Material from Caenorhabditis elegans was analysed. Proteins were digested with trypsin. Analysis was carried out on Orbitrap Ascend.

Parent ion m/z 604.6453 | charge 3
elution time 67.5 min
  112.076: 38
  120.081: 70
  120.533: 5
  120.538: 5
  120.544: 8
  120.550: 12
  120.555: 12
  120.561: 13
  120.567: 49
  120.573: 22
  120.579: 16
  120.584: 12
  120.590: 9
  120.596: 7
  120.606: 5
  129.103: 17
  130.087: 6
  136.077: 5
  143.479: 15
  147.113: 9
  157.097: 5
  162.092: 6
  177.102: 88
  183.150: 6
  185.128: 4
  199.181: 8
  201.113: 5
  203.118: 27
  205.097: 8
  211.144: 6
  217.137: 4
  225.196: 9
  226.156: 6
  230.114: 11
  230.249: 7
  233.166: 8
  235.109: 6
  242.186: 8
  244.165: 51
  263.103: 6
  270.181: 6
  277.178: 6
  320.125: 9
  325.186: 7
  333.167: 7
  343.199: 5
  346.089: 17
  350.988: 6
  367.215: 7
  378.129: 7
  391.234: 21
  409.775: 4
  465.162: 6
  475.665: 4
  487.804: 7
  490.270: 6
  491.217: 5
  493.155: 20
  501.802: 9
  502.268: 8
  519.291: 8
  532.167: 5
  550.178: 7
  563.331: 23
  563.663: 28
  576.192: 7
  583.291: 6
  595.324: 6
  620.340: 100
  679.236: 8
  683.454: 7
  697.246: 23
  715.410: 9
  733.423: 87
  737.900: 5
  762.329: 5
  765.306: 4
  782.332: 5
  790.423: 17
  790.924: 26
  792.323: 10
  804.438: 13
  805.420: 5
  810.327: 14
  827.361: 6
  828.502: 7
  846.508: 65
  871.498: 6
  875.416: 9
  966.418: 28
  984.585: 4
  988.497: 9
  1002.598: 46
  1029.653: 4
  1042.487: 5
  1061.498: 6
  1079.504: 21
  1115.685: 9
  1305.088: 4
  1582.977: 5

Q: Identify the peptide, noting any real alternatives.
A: GFDDDFIK(fo)LLTQFPK
Confidence in the match: very likely, 90%

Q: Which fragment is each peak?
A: 147.11 -> y1, 244.17 -> y2, 391.23 -> y3, 519.29 -> y4, 620.34 -> y5, 733.42 -> y6, 367.22 -> y6^2, 846.51 -> y7, 1002.60 -> y8, 501.80 -> y8^2, 1115.69 -> y9, 205.10 -> b2, 320.13 -> b3, 550.18 -> b5, 697.25 -> b6, 810.33 -> b7, 966.42 -> b8, 1079.50 -> b9, 129.10 -> y1-H2O, 130.09 -> y1-NH3, 226.16 -> y2-H2O, 502.27 -> y4-NH3, 715.41 -> y6-H2O, 828.50 -> y7-H2O, 984.59 -> y8-H2O, 737.90 -> y12-H2O^2, 532.17 -> b5-H2O, 679.24 -> b6-H2O, 792.32 -> b7-H2O, 1061.50 -> b9-H2O, 177.10 -> a2, 782.33 -> a7, 230.11 -> internal TQ, 235.11 -> internal FD-CO, 242.19 -> internal IK(fo)-CO, 263.10 -> internal FD, 270.18 -> internal IK(fo), 325.19 -> internal LTQ-H2O, 343.20 -> internal LTQ, 346.09 -> internal DDD, 378.13 -> internal FDD, 490.27 -> internal LTQF, 491.22 -> internal DDFI, 493.16 -> internal FDDD, 120.08 -> imm F